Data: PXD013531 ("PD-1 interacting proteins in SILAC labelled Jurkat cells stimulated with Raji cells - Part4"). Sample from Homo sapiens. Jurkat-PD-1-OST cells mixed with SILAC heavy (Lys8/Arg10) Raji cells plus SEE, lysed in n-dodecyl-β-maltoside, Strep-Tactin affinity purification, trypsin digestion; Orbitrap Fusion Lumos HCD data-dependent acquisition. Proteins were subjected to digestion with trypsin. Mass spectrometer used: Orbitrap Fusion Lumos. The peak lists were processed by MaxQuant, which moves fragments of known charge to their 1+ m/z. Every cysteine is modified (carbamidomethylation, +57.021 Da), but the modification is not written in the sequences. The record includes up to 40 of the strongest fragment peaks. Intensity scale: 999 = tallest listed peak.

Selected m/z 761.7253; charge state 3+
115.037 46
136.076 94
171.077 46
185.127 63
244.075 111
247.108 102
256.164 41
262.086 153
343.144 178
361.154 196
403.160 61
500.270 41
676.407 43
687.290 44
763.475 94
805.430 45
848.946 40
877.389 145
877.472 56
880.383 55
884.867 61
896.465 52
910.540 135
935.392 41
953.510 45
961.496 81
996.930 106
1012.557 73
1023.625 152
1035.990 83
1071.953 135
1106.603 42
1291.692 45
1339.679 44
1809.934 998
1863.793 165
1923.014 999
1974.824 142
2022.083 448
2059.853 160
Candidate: CTVIGGSGFLGQHMVEQLLAR[+10.0083]
Reliability: 90%
Modified residues: a heavy SILAC label on R21; Calculated mass: 2282.1539 Da; Precursor mass error: +0.1 ppm; Share of listed intensity explained: 59%; Bonds covered: 7 of 20; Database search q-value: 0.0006; Source protein: Sterol-4-alpha-carboxylate 3-dehydrogenase, decarboxylating (NSDHL, Q15738); Position in protein: 40-60; Organism: Homo sapiens; Precursor neutral mass: 2282.154 Da; Order taken from the database: C1-T2, G5-L10, G11-Q12, H13-L19
Peak assignments: 1923.014 [y18] | 1809.934 [y17] | 2022.083 [y19] | 361.154 [b3] | 343.144 [b3-H2O] | 262.086 [b2] | 244.075 [b2-H2O] | 185.127 [y1] | 896.465 [y17-H2O^2] | 1291.692 [y11] | 1106.603 [y9] | 256.164 [y2]